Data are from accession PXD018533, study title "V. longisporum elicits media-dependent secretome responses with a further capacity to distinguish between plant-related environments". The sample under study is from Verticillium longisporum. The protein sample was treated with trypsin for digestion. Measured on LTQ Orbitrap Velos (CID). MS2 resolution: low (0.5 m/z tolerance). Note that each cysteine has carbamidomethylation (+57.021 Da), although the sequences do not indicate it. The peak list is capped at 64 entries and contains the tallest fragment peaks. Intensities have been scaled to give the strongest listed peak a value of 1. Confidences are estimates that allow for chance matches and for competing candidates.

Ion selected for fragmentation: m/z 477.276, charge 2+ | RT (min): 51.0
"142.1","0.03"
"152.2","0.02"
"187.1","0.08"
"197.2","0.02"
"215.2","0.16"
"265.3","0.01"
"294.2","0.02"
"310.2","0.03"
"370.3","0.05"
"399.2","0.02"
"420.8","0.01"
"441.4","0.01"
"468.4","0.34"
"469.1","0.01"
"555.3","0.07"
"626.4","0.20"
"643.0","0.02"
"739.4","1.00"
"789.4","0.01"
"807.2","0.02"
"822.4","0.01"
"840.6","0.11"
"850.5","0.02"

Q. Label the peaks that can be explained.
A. 294.2 -> y2 +FK; 441.4 -> y3 +F; 555.3 -> y4 +N; 626.4 -> y5 +A; 739.4 -> y6 +L; 370.3 -> y6 2+; 840.6 -> y7 +T; 215.2 -> b2 +IT; 399.2 -> b4 +LA; 310.2 -> b3-H2O; 187.1 -> a2; 468.4 -> p-H2O 2+

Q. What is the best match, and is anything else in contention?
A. ITLANFFK [0.99]